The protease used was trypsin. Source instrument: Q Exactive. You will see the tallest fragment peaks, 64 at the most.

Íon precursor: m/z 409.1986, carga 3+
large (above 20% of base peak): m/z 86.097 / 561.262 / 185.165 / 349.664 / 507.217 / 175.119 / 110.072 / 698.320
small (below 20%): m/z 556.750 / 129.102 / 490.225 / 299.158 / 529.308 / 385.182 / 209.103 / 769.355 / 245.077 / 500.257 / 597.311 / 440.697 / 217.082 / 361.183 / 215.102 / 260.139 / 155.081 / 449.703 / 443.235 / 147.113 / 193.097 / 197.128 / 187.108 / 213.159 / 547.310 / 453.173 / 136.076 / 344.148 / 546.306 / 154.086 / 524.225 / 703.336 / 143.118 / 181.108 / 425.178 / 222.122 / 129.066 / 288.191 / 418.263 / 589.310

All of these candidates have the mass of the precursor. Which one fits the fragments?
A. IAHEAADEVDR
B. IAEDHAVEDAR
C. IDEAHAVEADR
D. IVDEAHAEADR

D, which is IVDEAHAEADR.

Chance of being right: 99%
What each peak is: 86.097 (Imm-L/I), 110.072 (Imm-H), 175.119 (y1), 181.108 (int. AH-CO), 185.165 (a2), 187.108 (int. VD-CO), 209.103 (int. AH), 213.159 (b2), 215.102 (int. VD), 217.082 (int. DE-CO), 245.077 (int. DE), 349.664 (y6++), 361.183 (y3), 385.182 (y7++), 440.697 (y8-H2O++), 449.703 (y8++), 453.173 (int. DEAH), 490.225 (y4), 507.217 (y9++), 556.750 (y10++), 561.262 (y5), 698.320 (y6), 769.355 (y7)